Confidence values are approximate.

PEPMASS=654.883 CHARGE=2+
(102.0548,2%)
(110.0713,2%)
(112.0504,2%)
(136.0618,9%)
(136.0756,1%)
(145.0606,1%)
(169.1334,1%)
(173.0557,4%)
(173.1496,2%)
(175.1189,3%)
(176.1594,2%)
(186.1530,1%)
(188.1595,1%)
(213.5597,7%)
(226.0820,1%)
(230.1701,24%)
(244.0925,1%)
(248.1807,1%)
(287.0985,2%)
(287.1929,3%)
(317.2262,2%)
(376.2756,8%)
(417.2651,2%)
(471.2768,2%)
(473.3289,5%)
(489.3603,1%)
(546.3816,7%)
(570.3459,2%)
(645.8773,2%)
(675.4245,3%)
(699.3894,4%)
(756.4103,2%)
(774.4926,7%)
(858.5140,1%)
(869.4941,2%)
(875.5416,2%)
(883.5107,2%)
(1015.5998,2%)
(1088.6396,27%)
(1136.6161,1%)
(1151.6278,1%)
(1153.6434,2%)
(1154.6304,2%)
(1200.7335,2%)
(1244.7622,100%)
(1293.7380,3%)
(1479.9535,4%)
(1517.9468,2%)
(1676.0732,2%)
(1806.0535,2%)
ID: (tmt)-GM(ox)TVEGLK(tmt)
Confidence in the match: probable, 90%
Also possible: -
Mods: a TMT 6/10/11-plex tag on the N-terminus, oxidation on M2 and a TMT 6/10/11-plex tag on K8 | Elemental formula: C51[13C]8H103N11[15N]2O17S | Share of listed intensity explained: 26% | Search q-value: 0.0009 | Protein: Bifunctional glutamate/proline--tRNA ligase (EPRS1, P07814) | Neutral mass: 1307.751 Da | Order not fixed by the main ion series: none
Peak identities:
m/z 102.0548: immonium E
m/z 230.1701: cleaved tag
m/z 287.1929: b1
m/z 376.2756: y1
m/z 471.2768: b3-CH4SO
m/z 489.3603: y2
m/z 546.3816: y3
m/z 570.3459: b4-CH4SO
m/z 645.8773: precursor-H2O++
m/z 675.4245: y4
m/z 699.3894: b5-CH4SO
m/z 756.4103: b6-CH4SO
m/z 774.4926: y5
m/z 858.5140: y6-NH3
m/z 869.4941: b7-CH4SO
m/z 875.5416: y6

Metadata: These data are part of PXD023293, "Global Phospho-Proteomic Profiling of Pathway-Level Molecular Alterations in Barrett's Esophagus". The sample comes from Homo sapiens. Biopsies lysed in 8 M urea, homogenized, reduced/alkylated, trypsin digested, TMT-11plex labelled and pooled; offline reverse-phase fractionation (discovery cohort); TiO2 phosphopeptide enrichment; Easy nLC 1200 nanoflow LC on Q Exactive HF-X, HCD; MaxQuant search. Experimental condition: material: esophageal biopsy; multiplexed: Barrett's esophagus, paired adjacent normal and non-Barrett's control biopsies. Proteins were digested with trypsin. The measurements were made on Q Exactive HF-X. Processing: isotope clusters collapsed and converted to charge 1; other peaks left as measured.